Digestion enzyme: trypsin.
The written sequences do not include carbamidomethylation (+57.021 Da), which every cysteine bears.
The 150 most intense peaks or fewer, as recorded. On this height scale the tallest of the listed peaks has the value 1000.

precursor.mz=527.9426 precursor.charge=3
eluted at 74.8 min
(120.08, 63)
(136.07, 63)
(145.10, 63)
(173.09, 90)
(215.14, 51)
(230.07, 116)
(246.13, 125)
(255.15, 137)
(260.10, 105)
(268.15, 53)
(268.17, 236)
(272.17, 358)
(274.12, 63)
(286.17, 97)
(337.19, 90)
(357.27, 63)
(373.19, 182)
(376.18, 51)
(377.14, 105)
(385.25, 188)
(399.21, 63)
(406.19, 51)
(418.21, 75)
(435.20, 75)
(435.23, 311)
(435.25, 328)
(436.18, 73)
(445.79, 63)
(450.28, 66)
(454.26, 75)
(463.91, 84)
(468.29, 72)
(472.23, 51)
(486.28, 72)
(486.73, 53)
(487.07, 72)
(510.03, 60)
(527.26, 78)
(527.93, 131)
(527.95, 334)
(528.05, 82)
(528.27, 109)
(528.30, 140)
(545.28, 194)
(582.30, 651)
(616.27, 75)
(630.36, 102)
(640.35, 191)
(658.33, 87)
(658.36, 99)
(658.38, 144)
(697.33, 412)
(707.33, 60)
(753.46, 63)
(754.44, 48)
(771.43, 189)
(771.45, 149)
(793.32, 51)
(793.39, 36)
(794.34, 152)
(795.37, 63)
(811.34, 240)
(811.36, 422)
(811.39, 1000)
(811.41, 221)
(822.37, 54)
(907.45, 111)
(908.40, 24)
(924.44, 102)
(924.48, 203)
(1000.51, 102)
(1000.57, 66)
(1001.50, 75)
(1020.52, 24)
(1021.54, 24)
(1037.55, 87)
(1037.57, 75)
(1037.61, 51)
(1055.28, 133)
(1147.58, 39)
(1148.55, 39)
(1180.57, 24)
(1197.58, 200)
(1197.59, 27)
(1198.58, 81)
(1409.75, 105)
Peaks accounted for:
mz,ion
435.23,y3 +YPR
582.30,y4 +F
697.33,y5 +D
811.39,y6 +N
406.19,y6²⁺
924.44,y7 +I
1037.55,y8 +L
1197.58,y9 +C
1409.75,y11 +LV
173.09,b2 +AT
385.25,b4 +LV
545.28,b5 +C
658.36,b6 +L
771.45,b7 +I
1000.51,b9 +ND
1147.58,b10 +F
255.15,y2-NH3
418.21,y3-NH3
794.34,y6-NH3
907.45,y7-NH3
1020.52,y8-NH3
1180.57,y9-NH3
268.17,b3-H2O
640.35,b6-H2O
145.10,a2
215.14,int(TL)
246.13,int(CL-CO)
274.12,int(CL)
373.19,int(LVC)
377.14,int(NDF)
486.28,int(LVCL)
120.08,F immonium
136.07,Y immonium
1198.58,y9 13C
Plausible peptides:
1. ATLVCLINDFYPR | 0.99
Modified residues: only the fixed ones | Formula: C72H112N18O20S | Precursor error: +2.4 ppm | Matched intensity: 50% | Bonds covered: 8 of 12 | Residues the ladder does not order: A1-T2, L3-V4, Y11-R13